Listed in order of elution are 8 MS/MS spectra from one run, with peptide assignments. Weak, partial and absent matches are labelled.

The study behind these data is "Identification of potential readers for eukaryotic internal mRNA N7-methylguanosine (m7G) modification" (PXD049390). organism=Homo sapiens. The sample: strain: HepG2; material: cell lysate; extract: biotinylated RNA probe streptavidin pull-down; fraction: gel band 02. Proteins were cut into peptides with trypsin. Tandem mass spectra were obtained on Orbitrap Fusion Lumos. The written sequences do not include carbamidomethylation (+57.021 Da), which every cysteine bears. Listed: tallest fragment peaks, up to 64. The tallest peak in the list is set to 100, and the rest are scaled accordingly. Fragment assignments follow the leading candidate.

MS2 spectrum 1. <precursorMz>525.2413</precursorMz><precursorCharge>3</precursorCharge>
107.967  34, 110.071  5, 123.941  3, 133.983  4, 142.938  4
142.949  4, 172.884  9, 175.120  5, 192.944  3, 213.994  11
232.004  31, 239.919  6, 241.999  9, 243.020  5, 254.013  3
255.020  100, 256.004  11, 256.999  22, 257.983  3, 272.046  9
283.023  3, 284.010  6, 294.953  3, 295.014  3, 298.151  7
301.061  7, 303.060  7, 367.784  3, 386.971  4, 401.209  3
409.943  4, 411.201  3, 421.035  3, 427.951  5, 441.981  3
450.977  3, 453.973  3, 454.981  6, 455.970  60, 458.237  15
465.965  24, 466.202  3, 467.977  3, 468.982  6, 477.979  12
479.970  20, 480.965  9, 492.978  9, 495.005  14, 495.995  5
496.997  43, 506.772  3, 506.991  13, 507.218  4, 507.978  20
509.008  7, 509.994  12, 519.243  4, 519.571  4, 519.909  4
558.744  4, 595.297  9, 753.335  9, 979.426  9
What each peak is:
mz,ion
175.120,y1 +R
458.237,y4 +GPE
595.297,y5 +H
298.151,y5 2+
411.201,y7 2+ +PE
753.335,b7
979.426,b9 +PE
558.744,b10 2+ +H
519.243,p-H2O 3+
519.571,p-NH3 3+
110.071,imm(H)
519.909,p-NH3 3+ isotope
Sequence: RHEQ[Deamidated]SGGPEHGPER (60%)

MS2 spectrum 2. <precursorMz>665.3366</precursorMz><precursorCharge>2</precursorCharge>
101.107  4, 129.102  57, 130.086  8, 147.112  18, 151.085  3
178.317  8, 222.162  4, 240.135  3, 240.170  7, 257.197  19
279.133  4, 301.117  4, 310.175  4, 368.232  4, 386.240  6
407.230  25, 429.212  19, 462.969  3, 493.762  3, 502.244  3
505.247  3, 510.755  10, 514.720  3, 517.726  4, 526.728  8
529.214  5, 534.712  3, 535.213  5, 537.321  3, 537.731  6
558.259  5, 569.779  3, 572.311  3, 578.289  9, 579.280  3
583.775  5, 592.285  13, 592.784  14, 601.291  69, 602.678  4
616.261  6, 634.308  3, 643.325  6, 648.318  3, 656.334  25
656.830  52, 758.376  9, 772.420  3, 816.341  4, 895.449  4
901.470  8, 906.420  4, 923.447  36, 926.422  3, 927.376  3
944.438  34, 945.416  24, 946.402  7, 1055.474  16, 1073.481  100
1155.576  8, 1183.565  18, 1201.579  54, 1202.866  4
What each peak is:
mz,ion
147.112,y1 +K
310.175,y2 +Y
407.230,y3 +P
558.259,y4 +E[Cation:Na]
758.376,y6 +TV
944.438,y8 +GE
1073.481,y9 +E
1201.579,y10 +K
601.291,y10 2+
257.197,b2 +KK
386.240,b3 +E
572.311,b5 +GE
772.420,b7 +TV
923.447,b8 +E[Cation:Na]
510.755,b9 2+ +P
1183.565,b10 +Y
592.285,b10 2+
129.102,y1-H2O
130.086,y1-NH3
926.422,y8-H2O
1055.474,y9-H2O
592.784,y10-NH3 2+
240.170,b2-NH3
368.232,b3-H2O
906.420,b8-NH3
502.244,b9-NH3 2+
583.775,b10-NH3 2+
101.107,a1
895.449,a8
1155.576,a10
656.334,p-H2O 2+
656.830,p-NH3 2+
Sequence: KKEGETVEPYK plus a sodium ion in place of a proton (+21.982 Da), site not determined (90%)

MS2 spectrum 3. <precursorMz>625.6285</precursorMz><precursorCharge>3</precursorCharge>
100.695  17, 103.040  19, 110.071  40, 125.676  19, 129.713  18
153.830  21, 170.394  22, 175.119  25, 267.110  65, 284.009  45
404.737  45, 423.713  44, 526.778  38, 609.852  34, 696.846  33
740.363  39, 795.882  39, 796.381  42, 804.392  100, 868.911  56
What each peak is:
mz,ion
175.119,y1 +R
526.778,y9 2+
696.846,y13 2+
740.363,y14 2+ +S
804.392,y15 2+ +Q
868.911,y16 2+ +E
267.110,b2 +HE
795.882,y15-NH3 2+
110.071,imm(H)
796.381,y15-NH3 2+ isotope
Sequence: HEQSGGPEHGPERGPFR as its M+1 isotope (90%)
Calculated mass: 1872.8616 Da

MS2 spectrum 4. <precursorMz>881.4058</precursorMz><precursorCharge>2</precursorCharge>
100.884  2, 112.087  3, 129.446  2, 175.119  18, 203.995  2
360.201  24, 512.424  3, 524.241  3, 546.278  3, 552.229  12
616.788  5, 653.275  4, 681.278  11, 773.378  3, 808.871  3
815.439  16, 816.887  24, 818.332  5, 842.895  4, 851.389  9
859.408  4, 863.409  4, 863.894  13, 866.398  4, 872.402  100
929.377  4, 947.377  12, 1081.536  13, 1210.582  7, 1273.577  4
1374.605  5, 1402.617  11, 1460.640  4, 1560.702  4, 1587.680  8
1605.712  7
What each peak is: nothing assigned
Sequence: unidentified

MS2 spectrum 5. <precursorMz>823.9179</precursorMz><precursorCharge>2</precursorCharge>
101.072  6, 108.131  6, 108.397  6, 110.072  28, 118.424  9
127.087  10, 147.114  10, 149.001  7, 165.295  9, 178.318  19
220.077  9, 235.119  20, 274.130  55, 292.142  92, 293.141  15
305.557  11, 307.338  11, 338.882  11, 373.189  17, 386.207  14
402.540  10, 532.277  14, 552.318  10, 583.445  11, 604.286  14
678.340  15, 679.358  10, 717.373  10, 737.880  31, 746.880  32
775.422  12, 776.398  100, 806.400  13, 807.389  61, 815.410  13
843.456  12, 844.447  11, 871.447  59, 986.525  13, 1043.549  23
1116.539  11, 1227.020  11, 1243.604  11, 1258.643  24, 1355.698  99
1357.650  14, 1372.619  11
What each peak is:
mz,ion
147.114,y1 +K
532.277,y4 +QQQ[Deamidated]
776.398,y6 +PF
986.525,y8 +PI
1043.549,y9 +G
1258.643,y11 +SQ
1355.698,y12 +P
678.340,y12 2+
746.880,y13 2+ +H
292.142,b3 +GPH
604.286,b6 +PSQ
871.447,b9 +GPI
1243.604,b12 +PFQ
386.207,y3-H2O
737.880,y13-H2O 2+
274.130,b3-H2O
127.087,a2
815.410,p-NH3 2+
235.119,internal-PH
373.189,internal-PFQ
101.072,imm(Q)
110.072,imm(H)
Sequence: GPHPSQGPIPFQQQ[Deamidated]K (45%); or GPHPSQGPIPFQQ[Deamidated]QK (25%); or GPHPSQGPIPFQ[Deamidated]QQK (25%)

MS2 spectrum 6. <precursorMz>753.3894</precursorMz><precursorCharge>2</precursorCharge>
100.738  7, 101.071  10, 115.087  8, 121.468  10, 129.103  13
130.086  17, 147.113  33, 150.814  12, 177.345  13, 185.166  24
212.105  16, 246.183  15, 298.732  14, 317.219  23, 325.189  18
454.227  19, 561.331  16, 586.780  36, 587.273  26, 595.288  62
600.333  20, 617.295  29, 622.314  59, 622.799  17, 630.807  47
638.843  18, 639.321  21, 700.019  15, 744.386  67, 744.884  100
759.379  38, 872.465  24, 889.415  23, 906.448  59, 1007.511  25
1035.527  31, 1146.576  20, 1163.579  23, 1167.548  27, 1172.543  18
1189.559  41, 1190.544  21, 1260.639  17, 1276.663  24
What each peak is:
mz,ion
147.113,y1 +K
246.183,y2 +V
317.219,y3 +A
454.227,y4 +D[Cation:Na]
622.314,y6 +PA
759.379,y7 +H
872.465,y8 +I
1035.527,y9 +Y
1163.579,y10 +Q
1276.663,y11 +I
638.843,y11 2+
1189.559,b10
595.288,b10 2+
630.807,b11 2+ +A
129.103,y1-H2O
130.086,y1-NH3
1146.576,y10-NH3
212.105,b2-H2O
325.189,b3-H2O
617.295,b5-NH3
1172.543,b10-NH3
586.780,b10-NH3 2+
101.071,a1
744.386,p-H2O 2+
744.884,p-NH3 2+
Sequence: QTIQYIHPADAVK + a sodium ion in place of a proton (+21.982 Da) (site open) (90%)

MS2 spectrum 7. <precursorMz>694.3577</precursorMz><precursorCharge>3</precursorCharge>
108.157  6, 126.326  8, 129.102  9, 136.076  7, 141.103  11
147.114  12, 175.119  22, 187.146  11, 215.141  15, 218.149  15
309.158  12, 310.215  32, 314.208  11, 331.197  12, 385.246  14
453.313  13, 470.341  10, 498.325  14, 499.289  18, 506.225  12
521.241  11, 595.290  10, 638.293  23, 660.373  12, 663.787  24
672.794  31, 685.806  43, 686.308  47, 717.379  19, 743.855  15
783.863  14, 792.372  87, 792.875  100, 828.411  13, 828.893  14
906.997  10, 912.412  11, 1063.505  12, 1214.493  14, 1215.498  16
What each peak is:
mz,ion
147.114,y1 +K
218.149,y2 +A
660.373,y7
717.379,y8 +G
1063.505,y12
638.293,y14 2+ +PN[Deamidated]
743.855,y17 2+ +PGG
792.372,y18 2+ +P
215.141,b2 +LT
498.325,b5 +LVA
129.102,y1-H2O
686.308,y16-H2O 2+
783.863,y18-NH3 2+
310.215,b3-H2O
187.146,a2
309.158,internal-PPGG
314.208,internal-TLV
385.246,internal-TLVA
521.241,internal-PPGGPN[Deamidated]
792.875,y18 2+ isotope
Sequence: LTLVAPPGGPN[Deamidated]GDSSGGTQGVAK (85%)
Calculated mass: 2080.0437 Da

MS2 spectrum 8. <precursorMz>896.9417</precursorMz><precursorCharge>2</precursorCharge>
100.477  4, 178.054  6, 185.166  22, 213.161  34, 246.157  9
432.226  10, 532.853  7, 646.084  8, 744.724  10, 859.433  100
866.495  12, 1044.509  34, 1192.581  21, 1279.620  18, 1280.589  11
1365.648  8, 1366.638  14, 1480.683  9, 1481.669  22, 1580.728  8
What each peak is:
mz,ion
246.157,y2 +AR
432.226,y4 +GE
859.433,y8
1192.581,y11 +FGQ[Deamidated]
1279.620,y12 +S
1366.638,y13 +S
1481.669,y14 +D
1580.728,y15 +V
213.161,b2 +VL
185.166,a2
Sequence: VLVDSSFGQ[Deamidated]PTTQGEAR (40%)